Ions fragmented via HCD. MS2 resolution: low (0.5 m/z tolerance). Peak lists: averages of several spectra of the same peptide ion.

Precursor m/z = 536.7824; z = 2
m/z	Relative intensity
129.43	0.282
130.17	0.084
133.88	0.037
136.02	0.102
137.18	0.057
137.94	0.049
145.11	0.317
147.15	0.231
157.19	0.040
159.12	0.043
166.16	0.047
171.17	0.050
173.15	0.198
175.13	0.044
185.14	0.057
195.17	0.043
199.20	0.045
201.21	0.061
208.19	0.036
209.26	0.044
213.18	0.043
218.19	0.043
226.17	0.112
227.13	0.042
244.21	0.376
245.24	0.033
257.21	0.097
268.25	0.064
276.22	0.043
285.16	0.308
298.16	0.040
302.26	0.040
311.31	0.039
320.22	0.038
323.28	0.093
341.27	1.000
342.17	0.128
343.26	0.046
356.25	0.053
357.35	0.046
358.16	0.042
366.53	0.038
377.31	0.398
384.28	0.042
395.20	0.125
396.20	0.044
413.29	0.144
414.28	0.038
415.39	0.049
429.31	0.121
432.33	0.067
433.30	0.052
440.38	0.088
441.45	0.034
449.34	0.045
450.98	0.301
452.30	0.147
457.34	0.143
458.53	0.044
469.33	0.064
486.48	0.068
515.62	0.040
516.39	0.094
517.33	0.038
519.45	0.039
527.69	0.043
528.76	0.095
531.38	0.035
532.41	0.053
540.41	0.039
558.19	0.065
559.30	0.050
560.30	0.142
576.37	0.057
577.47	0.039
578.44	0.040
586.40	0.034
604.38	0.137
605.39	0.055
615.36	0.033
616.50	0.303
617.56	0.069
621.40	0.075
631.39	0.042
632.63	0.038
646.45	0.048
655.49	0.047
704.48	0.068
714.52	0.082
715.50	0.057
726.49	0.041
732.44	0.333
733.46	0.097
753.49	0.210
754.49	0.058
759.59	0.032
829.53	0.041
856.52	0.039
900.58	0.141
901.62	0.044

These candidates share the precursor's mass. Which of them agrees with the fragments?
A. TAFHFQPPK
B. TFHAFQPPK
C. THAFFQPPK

TAFHFQPPK, labeled A. b and y ions matched in the spectrum: 19 for A, 13 for B and 13 for C.

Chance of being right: 0.99
Annotation:
mz,ion
130.17,y1-NH3
145.11,a2
147.15,y1
173.15,b2
226.17,y2-H2O
244.21,y2
302.26,b3-H2O
320.22,b3
323.28,y3-H2O
341.27,y3
377.31,y6++
429.31,a4
450.98,y7++
452.30,y4-NH3
457.34,b4
458.53,b4 M+1
469.33,y4
586.40,b5-H2O
604.38,b5
605.39,b5 M+1
616.50,y5
617.56,y5 M+1
732.44,b6
733.46,b6 M+1
753.49,y6
754.49,y6 M+1
829.53,b7
900.58,y7
901.62,y7 M+1